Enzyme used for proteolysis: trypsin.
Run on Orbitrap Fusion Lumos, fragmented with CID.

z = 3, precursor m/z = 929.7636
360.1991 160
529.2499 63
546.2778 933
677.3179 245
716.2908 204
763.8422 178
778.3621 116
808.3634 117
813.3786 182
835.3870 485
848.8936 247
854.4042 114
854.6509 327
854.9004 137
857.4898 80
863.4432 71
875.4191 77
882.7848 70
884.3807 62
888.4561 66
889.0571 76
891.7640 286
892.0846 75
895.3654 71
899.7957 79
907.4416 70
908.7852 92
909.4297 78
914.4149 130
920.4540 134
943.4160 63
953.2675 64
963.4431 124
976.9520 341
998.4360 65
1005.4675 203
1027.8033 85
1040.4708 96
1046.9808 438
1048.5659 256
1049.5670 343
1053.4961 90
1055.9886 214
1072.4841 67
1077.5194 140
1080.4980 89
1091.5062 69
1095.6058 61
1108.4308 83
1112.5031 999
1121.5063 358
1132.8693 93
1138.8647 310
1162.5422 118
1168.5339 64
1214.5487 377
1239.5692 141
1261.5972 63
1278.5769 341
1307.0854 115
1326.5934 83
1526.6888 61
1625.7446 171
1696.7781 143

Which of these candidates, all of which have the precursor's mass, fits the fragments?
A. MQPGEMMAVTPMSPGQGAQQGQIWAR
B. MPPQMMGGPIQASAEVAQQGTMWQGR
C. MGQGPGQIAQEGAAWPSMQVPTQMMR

MPPQMMGGPIQASAEVAQQGTMWQGR, choice B. Matched b and y ions stand at 0 for A, 17 for B and 1 for C.

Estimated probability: 90%
Next best: PMPQMMGGPIQASAEVAQQGTMWQGR, 5%
Annotation under the best match: y3 at 360.1991; y4 at 546.2778; y5 at 677.3179; y6 at 778.3621; y7 at 835.3870; y8 at 963.4431; y9 at 1091.5062; y10 at 1162.5422; y11 at 1261.5972; b6 at 716.2908; b10 at 1040.4708; b11 at 1168.5339; b12 at 1239.5692; b13 at 1326.5934; b15 at 1526.6888; b16 at 1625.7446; b17 at 1696.7781; y4-NH3 at 529.2499